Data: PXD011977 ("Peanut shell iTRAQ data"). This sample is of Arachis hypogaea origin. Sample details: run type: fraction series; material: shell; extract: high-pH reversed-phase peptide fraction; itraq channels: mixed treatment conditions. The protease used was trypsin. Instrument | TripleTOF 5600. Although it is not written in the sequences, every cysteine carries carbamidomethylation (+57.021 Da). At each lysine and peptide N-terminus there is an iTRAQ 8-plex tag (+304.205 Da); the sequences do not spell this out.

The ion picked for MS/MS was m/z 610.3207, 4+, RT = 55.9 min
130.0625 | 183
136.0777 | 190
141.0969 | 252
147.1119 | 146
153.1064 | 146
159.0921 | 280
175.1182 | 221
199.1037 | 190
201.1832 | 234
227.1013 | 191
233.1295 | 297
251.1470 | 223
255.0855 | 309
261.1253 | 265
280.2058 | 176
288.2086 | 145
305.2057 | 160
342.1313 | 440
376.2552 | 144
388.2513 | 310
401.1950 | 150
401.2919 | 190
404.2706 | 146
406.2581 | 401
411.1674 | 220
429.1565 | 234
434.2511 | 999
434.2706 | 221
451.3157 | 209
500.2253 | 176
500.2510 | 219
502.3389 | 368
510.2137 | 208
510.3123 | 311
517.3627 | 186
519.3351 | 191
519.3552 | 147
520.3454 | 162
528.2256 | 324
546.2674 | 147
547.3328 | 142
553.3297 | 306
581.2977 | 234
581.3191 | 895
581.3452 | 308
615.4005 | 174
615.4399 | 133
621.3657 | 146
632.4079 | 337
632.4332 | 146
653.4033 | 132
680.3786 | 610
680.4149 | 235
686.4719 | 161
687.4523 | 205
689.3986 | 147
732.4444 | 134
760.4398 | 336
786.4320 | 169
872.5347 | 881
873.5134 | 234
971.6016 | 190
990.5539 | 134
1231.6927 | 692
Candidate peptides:
1. EFVPEDSVPYVGEALTILR, 99%
Modifications: only the fixed ones; Elemental formula: C105[13C]7H176N25[15N]O34; Explained intensity: 39%; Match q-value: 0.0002; Precursor neutral mass: 2437.254 Da; Stretches of unproven order: P4-V8, P9-Y10, G12-L15
Identified fragments:
136.0777 → immonium Y
175.1182 → y1
288.2086 → y2
342.1313 → PED internal
401.2919 → y3
406.2581 → a1
434.2511 → b1
502.3389 → y4
553.3297 → a2
581.3191 → b2
680.3786 → b3
872.5347 → y8
971.6016 → y9
1231.6927 → y11